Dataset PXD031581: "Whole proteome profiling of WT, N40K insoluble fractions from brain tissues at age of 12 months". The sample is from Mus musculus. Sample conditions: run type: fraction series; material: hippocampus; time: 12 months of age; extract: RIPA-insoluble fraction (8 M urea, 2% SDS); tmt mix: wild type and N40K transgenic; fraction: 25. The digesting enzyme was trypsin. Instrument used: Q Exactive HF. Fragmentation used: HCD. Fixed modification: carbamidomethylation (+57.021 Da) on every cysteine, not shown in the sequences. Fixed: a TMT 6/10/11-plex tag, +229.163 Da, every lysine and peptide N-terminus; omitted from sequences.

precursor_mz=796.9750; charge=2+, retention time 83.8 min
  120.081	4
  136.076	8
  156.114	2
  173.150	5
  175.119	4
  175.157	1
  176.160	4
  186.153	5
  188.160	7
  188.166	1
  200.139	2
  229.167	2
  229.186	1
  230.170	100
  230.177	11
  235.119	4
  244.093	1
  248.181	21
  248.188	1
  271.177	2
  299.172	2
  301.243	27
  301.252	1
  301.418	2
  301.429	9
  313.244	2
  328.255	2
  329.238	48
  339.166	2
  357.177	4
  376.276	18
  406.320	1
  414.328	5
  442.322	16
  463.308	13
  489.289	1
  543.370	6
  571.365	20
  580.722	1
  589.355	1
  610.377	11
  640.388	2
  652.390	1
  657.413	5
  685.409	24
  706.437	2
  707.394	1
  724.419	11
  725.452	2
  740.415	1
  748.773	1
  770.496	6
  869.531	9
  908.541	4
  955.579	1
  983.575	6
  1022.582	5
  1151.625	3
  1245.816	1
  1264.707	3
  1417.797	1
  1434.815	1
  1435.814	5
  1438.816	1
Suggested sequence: VIQ[+0.9840]NLANFSK, probability 0.99
Modifications: deamidation on Q3 | Formula: C67[13C]8H123N15[15N]2O20 | Calculated mass: 1591.9339 Da | Precursor error: +0.9 ppm | Matched intensity: 73% | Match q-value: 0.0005 | Species: Mus musculus | Observed mass: 1591.935 Da | Order taken from the database: L5-A6
Peak labels:
y1	376.276
y2	463.308
y3	610.377
y4	724.419
y6	908.541
y7	1022.582
y8	1151.625
y9	1264.707
b1	329.238
b2	442.322
b3	571.365
b4	685.409
b6	869.531
b7	983.575
y4-NH3	707.394
a1	301.243
a2	414.328
a3	543.370
a4	657.413
a7	955.579
Q[+0.9840]N internal	244.093
NLA internal	299.172
IQ[+0.9840]N internal	357.177
imm. F	120.081
tag ion	230.170